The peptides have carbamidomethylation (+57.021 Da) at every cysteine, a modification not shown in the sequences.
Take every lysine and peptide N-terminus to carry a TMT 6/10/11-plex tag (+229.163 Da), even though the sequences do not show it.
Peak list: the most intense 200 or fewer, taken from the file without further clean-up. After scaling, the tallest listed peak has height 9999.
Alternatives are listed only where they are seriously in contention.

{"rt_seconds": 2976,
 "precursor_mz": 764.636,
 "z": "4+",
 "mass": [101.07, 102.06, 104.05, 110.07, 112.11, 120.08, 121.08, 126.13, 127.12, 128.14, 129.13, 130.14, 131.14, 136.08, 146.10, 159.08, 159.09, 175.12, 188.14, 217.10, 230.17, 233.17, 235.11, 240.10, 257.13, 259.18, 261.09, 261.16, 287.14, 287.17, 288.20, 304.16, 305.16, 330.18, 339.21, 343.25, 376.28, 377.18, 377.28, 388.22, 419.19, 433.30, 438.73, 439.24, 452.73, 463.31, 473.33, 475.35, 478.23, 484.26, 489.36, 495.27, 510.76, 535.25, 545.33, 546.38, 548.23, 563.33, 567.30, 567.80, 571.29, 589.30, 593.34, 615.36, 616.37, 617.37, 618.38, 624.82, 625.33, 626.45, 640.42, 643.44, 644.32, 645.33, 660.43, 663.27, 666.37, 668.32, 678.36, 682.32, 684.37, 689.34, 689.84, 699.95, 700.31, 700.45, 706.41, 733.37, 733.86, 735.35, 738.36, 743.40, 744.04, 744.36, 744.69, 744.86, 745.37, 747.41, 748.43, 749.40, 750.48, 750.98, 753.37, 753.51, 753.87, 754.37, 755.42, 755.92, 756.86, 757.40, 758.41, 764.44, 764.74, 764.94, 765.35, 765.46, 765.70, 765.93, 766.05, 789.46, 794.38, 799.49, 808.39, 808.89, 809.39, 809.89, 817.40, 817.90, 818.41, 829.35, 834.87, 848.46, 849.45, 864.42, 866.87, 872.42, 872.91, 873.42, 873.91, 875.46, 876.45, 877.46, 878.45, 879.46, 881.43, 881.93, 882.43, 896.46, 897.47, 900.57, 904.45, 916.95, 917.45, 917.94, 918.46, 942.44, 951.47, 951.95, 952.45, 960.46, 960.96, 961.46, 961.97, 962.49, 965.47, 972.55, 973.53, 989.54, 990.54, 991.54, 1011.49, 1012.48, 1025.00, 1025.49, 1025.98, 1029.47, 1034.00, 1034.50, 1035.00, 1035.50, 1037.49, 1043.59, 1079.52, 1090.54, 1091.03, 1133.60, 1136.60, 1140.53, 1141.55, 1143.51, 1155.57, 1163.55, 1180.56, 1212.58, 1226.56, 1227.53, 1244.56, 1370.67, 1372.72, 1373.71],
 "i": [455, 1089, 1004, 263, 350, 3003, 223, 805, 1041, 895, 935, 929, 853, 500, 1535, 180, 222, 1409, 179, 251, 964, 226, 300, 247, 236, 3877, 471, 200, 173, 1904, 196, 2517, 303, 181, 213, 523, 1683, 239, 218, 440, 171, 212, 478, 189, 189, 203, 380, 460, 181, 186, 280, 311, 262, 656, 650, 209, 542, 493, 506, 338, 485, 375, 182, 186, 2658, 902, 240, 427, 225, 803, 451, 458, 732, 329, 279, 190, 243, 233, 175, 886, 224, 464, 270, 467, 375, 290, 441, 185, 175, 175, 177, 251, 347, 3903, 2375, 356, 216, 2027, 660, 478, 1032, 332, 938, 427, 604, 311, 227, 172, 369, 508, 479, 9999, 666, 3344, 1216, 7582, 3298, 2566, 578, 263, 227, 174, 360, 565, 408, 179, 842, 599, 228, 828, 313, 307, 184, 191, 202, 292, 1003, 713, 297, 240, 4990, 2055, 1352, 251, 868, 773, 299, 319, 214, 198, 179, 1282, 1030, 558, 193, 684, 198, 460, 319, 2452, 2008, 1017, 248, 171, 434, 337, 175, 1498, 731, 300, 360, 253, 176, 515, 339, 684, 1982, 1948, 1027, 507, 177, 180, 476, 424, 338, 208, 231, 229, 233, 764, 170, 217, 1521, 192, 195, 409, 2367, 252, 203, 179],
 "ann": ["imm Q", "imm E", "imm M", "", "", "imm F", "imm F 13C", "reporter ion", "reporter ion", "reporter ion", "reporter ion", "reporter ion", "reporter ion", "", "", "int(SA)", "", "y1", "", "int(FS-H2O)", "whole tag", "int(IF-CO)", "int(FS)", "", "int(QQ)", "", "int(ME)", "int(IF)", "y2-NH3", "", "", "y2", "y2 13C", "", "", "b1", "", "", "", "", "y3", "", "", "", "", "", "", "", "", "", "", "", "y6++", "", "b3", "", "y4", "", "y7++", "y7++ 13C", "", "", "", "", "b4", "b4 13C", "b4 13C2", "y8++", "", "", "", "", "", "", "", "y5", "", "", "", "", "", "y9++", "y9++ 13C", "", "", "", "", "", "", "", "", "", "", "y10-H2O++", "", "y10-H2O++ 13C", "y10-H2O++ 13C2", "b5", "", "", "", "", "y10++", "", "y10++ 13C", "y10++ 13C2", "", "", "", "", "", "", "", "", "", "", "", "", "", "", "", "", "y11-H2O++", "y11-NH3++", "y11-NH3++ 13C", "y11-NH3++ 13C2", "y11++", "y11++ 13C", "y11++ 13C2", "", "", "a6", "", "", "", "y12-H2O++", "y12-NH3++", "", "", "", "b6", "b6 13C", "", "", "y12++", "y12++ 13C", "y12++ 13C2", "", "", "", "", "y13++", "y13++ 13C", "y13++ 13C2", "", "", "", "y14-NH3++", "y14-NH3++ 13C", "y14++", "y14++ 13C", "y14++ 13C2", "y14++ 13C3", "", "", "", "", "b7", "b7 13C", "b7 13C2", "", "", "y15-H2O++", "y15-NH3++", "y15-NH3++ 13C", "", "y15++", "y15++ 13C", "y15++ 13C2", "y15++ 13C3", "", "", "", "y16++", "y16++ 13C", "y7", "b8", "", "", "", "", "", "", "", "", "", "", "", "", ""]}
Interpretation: LMAAMEIFSAQQQEDIKDEDER - almost certain
Formula: C124[13C]8H213N31[15N]2O45S2
Calculated mass: 3054.5044 Da
Intensity explained: 46%
Protein match: FAS-associated factor 1 (Faf1, Q924K2)
Protein positions: 479-500
Measured neutral mass: 3054.515 Da
Residues whose order the peaks leave open: M2-A3

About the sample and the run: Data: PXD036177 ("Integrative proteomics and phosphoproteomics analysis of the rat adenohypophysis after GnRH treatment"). The analysed material came from Rattus norvegicus. Recorded for this sample: material: adenohypophysis; multiplexed conditions: negative control and GnRH (gonadorelin) treated. Digestion of the proteins employed trypsin. Instrument = Q Exactive HF; fragmentation = HCD.